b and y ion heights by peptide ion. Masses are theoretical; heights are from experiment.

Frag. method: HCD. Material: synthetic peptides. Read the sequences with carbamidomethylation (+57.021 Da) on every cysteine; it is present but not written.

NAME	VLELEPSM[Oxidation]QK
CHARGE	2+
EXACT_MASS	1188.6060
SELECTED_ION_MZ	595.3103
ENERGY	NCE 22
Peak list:
1) 147.113 2% y1
2) 213.160 48% b2
3) 275.171 2% y2
4) 303.649 4% y5 2+
5) 342.202 36% b3
6) 368.171 1% y6 2+
7) 422.207 1% y3
8) 424.713 2% y7 2+
9) 455.286 15% b4
10) 489.234 14% y8 2+
11) 509.239 2% y4
12) 545.776 11% y9 2+
13) 584.329 30% b5
14) 606.292 100% y5
15) 681.382 1% b6
16) 735.334 34% y6
17) 768.414 1% b7
18) 848.418 34% y7
19) 915.449 1% b8
20) 977.461 50% y8
21) 1043.508 1% b9
22) 1090.545 3% y9

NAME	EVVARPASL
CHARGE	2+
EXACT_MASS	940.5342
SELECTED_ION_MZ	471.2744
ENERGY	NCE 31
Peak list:
1) 132.102 14% y1
2) 219.134 14% y2
3) 229.118 16% b2
4) 357.219 2% y7 2+
5) 387.224 9% y4
6) 543.325 23% y5
7) 555.325 1% b5
8) 614.362 74% y6
9) 713.430 100% y7
10) 723.415 2% b7

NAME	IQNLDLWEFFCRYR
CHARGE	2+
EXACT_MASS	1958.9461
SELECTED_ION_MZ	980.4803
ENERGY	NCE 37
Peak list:
1) 175.119 35% y1
2) 242.150 71% b2
3) 338.182 21% y2
4) 356.193 44% b3
5) 469.277 5% b4
6) 494.283 4% y3
7) 584.304 12% b5
8) 632.290 12% y8 2+
9) 654.314 4% y4
10) 688.832 100% y9 2+
11) 697.388 3% b6
12) 746.346 6% y10 2+
13) 801.382 4% y5
14) 802.888 6% y11 2+
15) 859.909 6% y12 2+
16) 923.938 9% y13 2+
17) 948.451 9% y6
18) 1077.493 7% y7
19) 1263.573 4% y8
20) 1376.657 3% y9
21) 1491.684 2% y10
22) 1622.778 3% b12

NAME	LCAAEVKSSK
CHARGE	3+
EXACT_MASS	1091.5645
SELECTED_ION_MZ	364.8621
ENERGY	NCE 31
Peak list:
1) 147.113 47% y1
2) 234.145 12% y2
3) 274.122 23% b2
4) 321.177 63% y3
5) 339.195 16% y6 2+
6) 374.714 44% y7 2+
7) 410.232 38% y8 2+
8) 449.272 61% y4
9) 490.247 50% y9 2+
10) 548.340 56% y5
11) 677.383 54% y6
12) 748.420 100% y7
13) 819.457 17% y8

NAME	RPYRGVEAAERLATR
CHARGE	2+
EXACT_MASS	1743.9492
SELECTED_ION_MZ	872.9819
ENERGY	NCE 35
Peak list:
1) 175.119 9% y1
2) 254.161 3% b2
3) 347.204 2% y3
4) 417.224 2% b3
5) 460.288 6% y4
6) 573.326 2% b4
7) 616.389 7% y5
8) 699.884 1% b12 2+
9) 735.402 3% b13 2+
10) 746.405 2% y13 2+
11) 785.926 21% b14 2+
12) 794.931 100% y14 2+
13) 858.458 4% b7
14) 887.506 5% y8
15) 1016.548 2% y9
16) 1129.575 5% b10
17) 1172.638 4% y11

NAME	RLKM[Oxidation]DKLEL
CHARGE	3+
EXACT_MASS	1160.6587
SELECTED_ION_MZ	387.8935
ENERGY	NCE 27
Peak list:
1) 132.102 100% y1
2) 261.145 5% y2
3) 270.192 33% b2
4) 273.165 3% b4 2+
5) 330.679 12% b5 2+
6) 374.229 3% y3
7) 382.697 2% y6 2+
8) 394.726 33% b6 2+
9) 398.287 56% b3
10) 451.268 48% b7 2+
11) 515.789 91% b8 2+
12) 545.323 5% b4
13) 617.350 15% y5
14) 660.350 14% b5
15) 764.386 3% y6
16) 788.445 8% b6

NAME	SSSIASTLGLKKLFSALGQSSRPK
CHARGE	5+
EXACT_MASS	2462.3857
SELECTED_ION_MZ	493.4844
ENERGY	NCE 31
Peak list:
1) 147.113 8% y1
2) 175.071 30% b2
3) 244.166 4% y2
4) 262.103 4% b3
5) 287.669 5% y5 2+
6) 351.698 4% y6 2+
7) 380.209 11% y7 2+
8) 400.267 4% y3
9) 436.751 12% y8 2+
10) 472.270 5% y9 2+
11) 487.299 12% y4
12) 515.786 14% y10 2+
13) 573.009 23% y16 3+
14) 574.331 33% y5
15) 589.320 10% y11 2+
16) 610.703 17% y17 3+
17) 644.386 22% y18 3+
18) 645.862 6% y12 2+
19) 673.397 41% y19 3+
20) 697.076 100% y20 3+
21) 702.389 13% y6
22) 709.909 9% y13 2+
23) 734.770 6% y21 3+
24) 759.411 46% y7
25) 773.957 5% y14 2+
26) 859.010 14% y16 2+
27) 872.495 9% y8
28) 943.532 3% y9
29) 966.075 3% y18 2+